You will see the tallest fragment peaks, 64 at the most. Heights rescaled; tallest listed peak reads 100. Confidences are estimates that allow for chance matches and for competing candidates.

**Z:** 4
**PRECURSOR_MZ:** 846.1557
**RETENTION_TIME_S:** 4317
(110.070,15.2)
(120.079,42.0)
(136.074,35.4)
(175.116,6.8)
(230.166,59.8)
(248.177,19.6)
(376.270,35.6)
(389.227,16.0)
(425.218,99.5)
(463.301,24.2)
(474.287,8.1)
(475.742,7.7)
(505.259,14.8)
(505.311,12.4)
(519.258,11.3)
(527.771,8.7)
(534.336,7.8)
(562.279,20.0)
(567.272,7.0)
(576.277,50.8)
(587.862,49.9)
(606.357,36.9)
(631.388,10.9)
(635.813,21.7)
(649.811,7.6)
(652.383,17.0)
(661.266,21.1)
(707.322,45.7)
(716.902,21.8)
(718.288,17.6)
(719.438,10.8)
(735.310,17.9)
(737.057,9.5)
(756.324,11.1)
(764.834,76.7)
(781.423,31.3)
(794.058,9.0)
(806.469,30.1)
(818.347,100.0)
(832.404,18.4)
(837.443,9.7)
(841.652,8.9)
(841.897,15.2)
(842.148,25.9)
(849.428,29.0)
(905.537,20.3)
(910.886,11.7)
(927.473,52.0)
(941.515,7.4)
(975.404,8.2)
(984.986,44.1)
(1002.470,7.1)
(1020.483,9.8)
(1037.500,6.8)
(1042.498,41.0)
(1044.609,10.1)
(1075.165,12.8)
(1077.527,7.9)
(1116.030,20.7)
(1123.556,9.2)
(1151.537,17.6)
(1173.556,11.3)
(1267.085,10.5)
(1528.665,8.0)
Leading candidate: (+229.16)-FRGSGDTSNFDDYEEEEIRVSITEK(+229.16) (confidence 99%)
Modifications: a TMT 6/10/11-plex tag on the N-terminus and a TMT 6/10/11-plex tag on K25
Monoisotopic mass: 3380.6414 Da
Precursor mass error: -14.1 ppm
Explained intensity: 73%
Backbone bonds with an ion: 18 of 24
Precursor neutral mass: 3380.594 Da
Residues the ladder does not order: R2-D6, Y13-E14, I18-R19
Labelled peaks: 120.079 F immonium, 136.074 Y immonium, 230.166 intact tag, 376.270 y1, 425.218 b6(2+), 475.742 b7(2+), 505.311 y2, 519.258 b8(2+), 567.272 b9-18(2+), 576.277 b9(2+), 587.862 y8(2+), 606.357 y3, 649.811 b10(2+), 652.383 y9(2+), 707.322 b11(2+), 716.902 y10(2+), 719.438 y4, 756.324 b12-17(2+), 764.834 b12(2+), 781.423 y11(2+), 806.469 y5, 832.404 b6-17, 841.652 p-18(4+), 841.897 p-17(4+), 842.148 p-17(4+) isotope, 849.428 b6, 905.537 y6, 910.886 b14(2+), 927.473 y13(2+), 975.404 b15(2+), 984.986 y14(2+), 1002.470 y24(3+), 1020.483 b8-17, 1037.500 b8, 1042.498 y15(2+), 1044.609 y7-17, 1116.030 y16(2+), 1123.556 a9, 1151.537 b9, 1267.085 y19(2+), 1528.665 b12

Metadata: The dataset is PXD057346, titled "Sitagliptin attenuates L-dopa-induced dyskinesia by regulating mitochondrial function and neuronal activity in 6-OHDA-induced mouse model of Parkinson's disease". The sample is from Mus musculus. Conditions of this sample: run type: fraction series; material: striatum; mixed conditions: vehicle + L-dopa and sitagliptin + L-dopa; fraction: fraction 07. Protease for the digest: trypsin. Fragmentation by HCD; spectra measured on Orbitrap Exploris 240.